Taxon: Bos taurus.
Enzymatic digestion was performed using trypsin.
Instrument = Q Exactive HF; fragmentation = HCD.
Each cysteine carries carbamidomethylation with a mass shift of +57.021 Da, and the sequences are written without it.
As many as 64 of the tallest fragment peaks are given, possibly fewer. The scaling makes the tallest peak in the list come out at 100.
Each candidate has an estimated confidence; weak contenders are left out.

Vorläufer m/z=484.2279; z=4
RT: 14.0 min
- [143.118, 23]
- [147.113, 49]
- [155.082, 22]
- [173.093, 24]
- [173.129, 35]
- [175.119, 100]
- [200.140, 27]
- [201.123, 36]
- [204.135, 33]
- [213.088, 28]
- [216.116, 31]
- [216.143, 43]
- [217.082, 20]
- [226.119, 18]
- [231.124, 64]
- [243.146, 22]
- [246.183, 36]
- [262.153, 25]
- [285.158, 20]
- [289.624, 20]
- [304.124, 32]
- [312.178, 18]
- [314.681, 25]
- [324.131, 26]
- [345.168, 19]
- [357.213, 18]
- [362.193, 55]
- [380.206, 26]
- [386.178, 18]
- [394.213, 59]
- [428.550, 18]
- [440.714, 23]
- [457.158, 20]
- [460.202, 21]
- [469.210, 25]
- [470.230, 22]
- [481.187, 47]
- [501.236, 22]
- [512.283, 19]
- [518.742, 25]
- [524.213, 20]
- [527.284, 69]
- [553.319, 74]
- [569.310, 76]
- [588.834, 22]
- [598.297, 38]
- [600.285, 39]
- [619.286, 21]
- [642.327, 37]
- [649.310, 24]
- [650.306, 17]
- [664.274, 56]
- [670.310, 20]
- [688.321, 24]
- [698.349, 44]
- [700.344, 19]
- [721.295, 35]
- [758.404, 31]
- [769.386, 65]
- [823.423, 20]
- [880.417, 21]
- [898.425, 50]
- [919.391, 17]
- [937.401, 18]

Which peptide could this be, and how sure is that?
NKHPDEDTVEAEGHEVK, 0.99

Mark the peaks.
{"y1": 147.113, "y2": 246.183, "y4": 512.283, "y5": 569.310, "y5^2": 285.158, "y6": 698.349, "y7": 769.386, "y8": 898.425, "b2": 243.146, "b3": 380.206, "b8": 937.401, "b8^2": 469.210, "b9^2": 518.742, "y3-18": 357.213, "y8-18": 880.417, "y8-18^2": 440.714, "b2-17": 226.119, "b3-18": 362.193, "b8-18": 919.391, "b8-18^2": 460.202, "int(EGH)": 324.131, "int(PDED)": 457.158}